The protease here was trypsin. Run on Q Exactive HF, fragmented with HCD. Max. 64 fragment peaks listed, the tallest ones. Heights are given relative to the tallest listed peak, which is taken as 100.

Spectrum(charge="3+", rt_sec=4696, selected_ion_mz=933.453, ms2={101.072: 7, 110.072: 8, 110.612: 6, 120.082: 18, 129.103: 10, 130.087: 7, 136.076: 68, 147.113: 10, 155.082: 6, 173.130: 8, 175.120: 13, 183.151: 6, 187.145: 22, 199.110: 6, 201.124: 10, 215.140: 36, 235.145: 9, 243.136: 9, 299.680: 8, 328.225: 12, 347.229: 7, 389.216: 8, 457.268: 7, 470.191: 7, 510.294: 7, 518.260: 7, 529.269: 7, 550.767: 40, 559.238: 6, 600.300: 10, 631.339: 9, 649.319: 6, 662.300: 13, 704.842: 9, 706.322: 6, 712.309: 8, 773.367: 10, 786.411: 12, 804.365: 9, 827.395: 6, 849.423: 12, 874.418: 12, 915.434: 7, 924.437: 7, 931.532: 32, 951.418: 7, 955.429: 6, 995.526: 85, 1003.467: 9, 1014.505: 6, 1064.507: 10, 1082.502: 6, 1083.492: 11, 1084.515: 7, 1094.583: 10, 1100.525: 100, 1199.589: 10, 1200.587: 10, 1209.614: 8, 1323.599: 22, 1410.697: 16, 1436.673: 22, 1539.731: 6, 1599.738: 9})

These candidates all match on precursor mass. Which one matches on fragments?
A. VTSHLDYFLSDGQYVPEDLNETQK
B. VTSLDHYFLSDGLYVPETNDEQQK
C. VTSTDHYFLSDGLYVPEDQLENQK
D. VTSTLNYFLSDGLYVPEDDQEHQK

C - VTSTDHYFLSDGLYVPEDQLENQK. Matched fragment ions of the b and y series: 2 for A, 2 for B, 19 for C and 2 for D.

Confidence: firm
Identified fragments: immonium Q = 101.072; immonium H = 110.072; immonium F = 120.082; y1-18 = 129.103; y1-17 = 130.087; immonium Y = 136.076; y1 = 147.113; a2 = 173.130; b2 = 201.124; int. LE-28 = 215.140; int. LE = 243.136; y3 = 389.216; int. PEDQ = 470.191; y4 = 518.260; y9^2 = 550.767; y10^2 = 600.300; y5 = 631.339; b12^2 = 662.300; b7 = 804.365; y7 = 874.418; b8 = 951.418; y8 = 1003.467; b9 = 1064.507; y9-18 = 1082.502; y9-17 = 1083.492; b19^2 = 1084.515; y9 = 1100.525; y10 = 1199.589; y10 iso1 = 1200.587; b12 = 1323.599; b13 = 1436.673; b14 = 1599.738